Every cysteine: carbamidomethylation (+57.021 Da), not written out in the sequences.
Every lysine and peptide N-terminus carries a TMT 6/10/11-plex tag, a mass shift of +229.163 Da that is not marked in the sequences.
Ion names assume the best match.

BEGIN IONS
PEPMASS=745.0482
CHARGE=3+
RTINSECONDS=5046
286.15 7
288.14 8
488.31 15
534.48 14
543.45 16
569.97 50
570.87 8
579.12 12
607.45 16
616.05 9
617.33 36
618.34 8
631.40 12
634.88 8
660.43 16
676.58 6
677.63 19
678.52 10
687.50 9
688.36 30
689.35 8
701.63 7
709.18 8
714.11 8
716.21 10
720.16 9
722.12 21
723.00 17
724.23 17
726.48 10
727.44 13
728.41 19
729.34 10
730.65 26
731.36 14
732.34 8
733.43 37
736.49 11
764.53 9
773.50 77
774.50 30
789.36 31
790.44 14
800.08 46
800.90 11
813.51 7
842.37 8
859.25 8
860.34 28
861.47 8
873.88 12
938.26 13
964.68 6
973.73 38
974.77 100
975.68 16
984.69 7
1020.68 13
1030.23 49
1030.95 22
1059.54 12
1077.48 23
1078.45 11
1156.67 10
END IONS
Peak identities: 288.14: y2 +IR; 488.31: y4 +EA; 617.33: y5 +E; 688.36: y6 +A; 789.36: y7 +T; 860.34: y8 +A; 1077.48: y10 +GC; 660.43: b3 +IWM; 984.69: b6 +LPN; 1156.67: b8 +TA; 607.45: b9 2+ +G; 687.50: b10 2+ +C; 938.26: b15 2+; 973.73: b16 2+ +A; 1030.23: b17 2+ +I; 842.37: y8-H2O; 1059.54: y10-H2O; 714.11: b11-H2O 2+; 764.53: b12-H2O 2+; 800.08: b13-H2O 2+; 964.68: b16-H2O 2+; 773.50: b4 or b12 2+; 618.34: y5 M+1; 689.35: y6 M+1; 790.44: y7 M+1; 861.47: y8 M+1; 1078.45: y10 M+1
Ranked matches:
1. IWMLPNTAGCATAEEAIR: confident, 99%
Mods: only the fixed ones
Elemental formula: C94[13C]4H158N25[15N]O29S2
Error: -0.3 ppm
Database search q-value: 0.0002
Neutral mass: 2232.123 Da

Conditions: The sample under study is from Synechococcus elongatus PCC 7942 = FACHB-805. Experimental condition: strain: PCC 7942; time: dawn; extract: soluble supernatant fraction. The peptides result from digestion with trypsin. Tandem mass spectra were obtained on Orbitrap Fusion Lumos by means of CID fragmentation. Fragment masses are of low resolution, good to about 0.5 m/z.